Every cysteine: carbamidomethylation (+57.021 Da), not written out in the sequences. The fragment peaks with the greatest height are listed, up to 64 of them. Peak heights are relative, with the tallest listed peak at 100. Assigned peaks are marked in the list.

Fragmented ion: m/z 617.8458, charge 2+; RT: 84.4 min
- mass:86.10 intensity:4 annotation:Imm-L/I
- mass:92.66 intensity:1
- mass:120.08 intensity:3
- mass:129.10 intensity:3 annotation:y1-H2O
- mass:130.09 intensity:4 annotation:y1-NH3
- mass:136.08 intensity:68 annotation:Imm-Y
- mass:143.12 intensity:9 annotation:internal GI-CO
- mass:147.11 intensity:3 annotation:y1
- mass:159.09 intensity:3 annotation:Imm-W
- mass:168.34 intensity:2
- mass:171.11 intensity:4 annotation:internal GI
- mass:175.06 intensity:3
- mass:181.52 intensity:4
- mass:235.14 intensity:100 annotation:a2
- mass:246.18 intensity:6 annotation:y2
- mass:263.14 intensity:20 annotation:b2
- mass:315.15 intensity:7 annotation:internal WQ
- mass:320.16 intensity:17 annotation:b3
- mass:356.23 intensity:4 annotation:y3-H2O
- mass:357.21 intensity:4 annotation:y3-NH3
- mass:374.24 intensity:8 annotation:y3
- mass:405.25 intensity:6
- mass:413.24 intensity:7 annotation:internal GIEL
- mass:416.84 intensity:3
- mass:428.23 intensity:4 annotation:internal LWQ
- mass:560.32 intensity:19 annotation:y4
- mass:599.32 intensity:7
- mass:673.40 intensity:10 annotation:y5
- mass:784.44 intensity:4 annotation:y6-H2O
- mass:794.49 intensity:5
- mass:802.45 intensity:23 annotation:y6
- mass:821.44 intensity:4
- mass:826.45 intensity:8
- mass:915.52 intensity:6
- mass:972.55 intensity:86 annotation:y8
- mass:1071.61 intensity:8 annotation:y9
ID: YVGIELWQVK
Reliability: near certain
PTMs: none
Elemental formula: C60H91N13O15
Monoisotopic mass: 1233.6758 Da
Mass error: +1.0 ppm
Bond coverage: 9 of 9
Observed mass: 1233.677 Da

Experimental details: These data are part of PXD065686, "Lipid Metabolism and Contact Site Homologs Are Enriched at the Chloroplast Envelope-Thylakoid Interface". In terms of species, the sample is from Lathyrus oleraceus. Sample details: material: chloroplast membrane fraction; extract: sucrose gradient membrane fraction, in-gel tryptic digest. The peptides come from proteins digested with trypsin. Mass spectrometer: Orbitrap Eclipse.